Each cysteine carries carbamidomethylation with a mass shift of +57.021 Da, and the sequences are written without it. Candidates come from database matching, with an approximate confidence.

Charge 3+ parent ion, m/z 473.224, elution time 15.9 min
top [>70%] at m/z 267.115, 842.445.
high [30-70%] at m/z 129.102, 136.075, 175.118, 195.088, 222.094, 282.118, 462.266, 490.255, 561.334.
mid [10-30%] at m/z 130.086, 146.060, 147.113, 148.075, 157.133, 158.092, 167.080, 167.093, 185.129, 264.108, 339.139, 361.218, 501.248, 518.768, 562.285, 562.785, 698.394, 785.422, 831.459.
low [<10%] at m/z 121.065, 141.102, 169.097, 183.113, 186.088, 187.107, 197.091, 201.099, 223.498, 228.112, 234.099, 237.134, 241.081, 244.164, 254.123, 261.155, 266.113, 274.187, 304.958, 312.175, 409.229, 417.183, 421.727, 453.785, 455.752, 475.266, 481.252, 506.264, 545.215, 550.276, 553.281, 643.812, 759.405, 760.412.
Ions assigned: 175.118 (y1 +R); 274.187 (y2 +V); 361.218 (y3 +S); 462.266 (y4 +T); 561.334 (y5 +V); 698.394 (y6 +H); 785.422 (y7 +S); 842.445 (y8 +G); 421.727 (y8^2); 490.255 (y9^2 +H); 518.768 (y10^2 +G); 562.285 (y11^2 +S); 643.812 (y12^2 +Y); 158.092 (y1-17); 481.252 (y9-18^2); 553.281 (y11-18^2); 267.115 (a2); 167.093 (internal GH-28); 169.097 (internal SV-18); 187.107 (internal SV); 195.088 (internal GH); 237.134 (internal HV); 264.108 (internal SGH-18); 282.118 (internal SGH); 339.139 (internal SGHG); 136.075 (imm. Y); 562.785 (y11^2 13C)
Top candidate: MYSGHGSHVTSVR 0.99
Molecular formula: C59H92N20O19S
Monoisotopic mass: 1416.6568 Da
Share of listed intensity explained: 66%
Bond coverage: 12 of 12
Taxon: Mus musculus
Measured neutral mass: 1416.650 Da
Stretches of unproven order: none

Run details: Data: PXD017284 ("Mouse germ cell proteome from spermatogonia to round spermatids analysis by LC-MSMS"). The biological material was derived from Mus musculus. enzyme=trypsin. Fragmentation was carried out by HCD, with Q Exactive HF as the instrument.